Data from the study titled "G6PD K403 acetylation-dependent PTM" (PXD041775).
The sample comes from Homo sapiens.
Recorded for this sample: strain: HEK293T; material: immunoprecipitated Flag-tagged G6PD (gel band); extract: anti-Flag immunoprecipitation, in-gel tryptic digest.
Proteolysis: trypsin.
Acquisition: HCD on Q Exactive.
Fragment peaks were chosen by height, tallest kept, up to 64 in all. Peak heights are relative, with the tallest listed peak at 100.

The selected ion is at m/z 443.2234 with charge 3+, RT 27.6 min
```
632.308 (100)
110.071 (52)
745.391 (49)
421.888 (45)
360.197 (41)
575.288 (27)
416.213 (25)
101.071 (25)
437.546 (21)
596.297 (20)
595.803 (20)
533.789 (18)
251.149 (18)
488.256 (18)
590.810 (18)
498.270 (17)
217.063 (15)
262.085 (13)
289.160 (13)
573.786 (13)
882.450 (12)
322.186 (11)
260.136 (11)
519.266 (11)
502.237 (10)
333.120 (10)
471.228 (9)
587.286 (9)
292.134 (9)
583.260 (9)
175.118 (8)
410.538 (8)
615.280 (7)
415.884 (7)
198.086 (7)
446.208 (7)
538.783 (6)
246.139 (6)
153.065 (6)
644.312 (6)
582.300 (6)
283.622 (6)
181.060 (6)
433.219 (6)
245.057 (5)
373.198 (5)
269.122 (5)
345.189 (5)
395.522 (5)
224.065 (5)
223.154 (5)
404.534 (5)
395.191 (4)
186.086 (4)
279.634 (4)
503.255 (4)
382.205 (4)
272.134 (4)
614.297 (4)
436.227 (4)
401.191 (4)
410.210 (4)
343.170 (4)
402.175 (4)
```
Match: M[Oxidation]NALHLGSQANR, very strong, 99%
Mods: oxidation on M1
Elemental formula: C53H90N20O18S
Calculated mass: 1326.6463 Da
Precursor error: +1.6 ppm
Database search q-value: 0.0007
Protein match: Glucose-6-phosphate 1-dehydrogenase (G6PD, P11413)
Residues: 125-136
Taxon: Homo sapiens
Order taken from the database: none
Fragment matches:
ion	m/z
y(1)	175.118
y(2)	289.160
y(3)	360.197
y(4)	488.256
y(5)	575.288
y(6)	632.308
y(7)	745.391
y(7)^2	373.198
y(8)	882.450
y(9)^2	498.270
y(10)^2	533.789
y(11)^2	590.810
b(2)	262.085
b(3)	333.120
b(4)	446.208
b(5)	583.260
b(5)^2	292.134
y(2)-NH3	272.134
y(3)-NH3	343.170
y(4)-NH3	471.228
y(5)-NH3^2	279.634
y(6)-H2O	614.297
y(6)-NH3	615.280
y(8)-NH3^2	433.219
y(11)-NH3^2	582.300
b(2)-CH4SO	198.086
b(2)-NH3	245.057
b(3)-CH4SO	269.122
b(4)-CH4SO	382.205
b(5)-CH4SO	519.266
b(5)-NH3^2	283.622
precursor-CH4SO^3	421.888
precursor-NH3^3	437.546
int(NA)	186.086
int(LH-CO)	223.154
int(LH)	251.149
int(ALH)	322.186
int(NALH)	436.227
immonium Q	101.071
immonium H	110.071